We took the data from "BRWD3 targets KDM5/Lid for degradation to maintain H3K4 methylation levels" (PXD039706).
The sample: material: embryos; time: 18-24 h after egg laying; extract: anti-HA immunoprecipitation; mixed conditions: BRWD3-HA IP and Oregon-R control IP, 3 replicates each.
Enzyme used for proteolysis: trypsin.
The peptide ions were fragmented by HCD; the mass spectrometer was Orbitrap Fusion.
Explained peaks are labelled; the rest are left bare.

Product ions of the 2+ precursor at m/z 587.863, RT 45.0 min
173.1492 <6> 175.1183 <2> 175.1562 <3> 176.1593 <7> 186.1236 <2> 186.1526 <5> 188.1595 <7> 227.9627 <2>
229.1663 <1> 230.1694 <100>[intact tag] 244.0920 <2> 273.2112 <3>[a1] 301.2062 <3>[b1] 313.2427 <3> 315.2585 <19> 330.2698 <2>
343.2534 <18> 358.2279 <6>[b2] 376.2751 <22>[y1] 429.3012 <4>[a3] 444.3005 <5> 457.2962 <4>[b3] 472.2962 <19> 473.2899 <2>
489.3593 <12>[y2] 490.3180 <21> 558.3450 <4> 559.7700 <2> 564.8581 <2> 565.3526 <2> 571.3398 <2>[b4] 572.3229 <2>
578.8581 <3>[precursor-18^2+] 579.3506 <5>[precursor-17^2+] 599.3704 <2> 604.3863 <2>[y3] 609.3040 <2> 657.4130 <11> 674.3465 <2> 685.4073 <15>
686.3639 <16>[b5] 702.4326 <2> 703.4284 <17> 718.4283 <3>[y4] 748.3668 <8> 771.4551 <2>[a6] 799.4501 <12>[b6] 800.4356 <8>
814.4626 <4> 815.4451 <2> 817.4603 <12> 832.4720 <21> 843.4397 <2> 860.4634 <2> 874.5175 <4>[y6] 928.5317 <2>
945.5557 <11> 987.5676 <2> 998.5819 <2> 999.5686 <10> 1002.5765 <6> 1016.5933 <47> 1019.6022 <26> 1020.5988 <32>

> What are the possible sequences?
[TMT6plex]-AGVNDIK[TMT6plex] (0.99)

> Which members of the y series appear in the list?
y1, y2, y3, y4 and y6.

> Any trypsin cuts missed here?
No, none.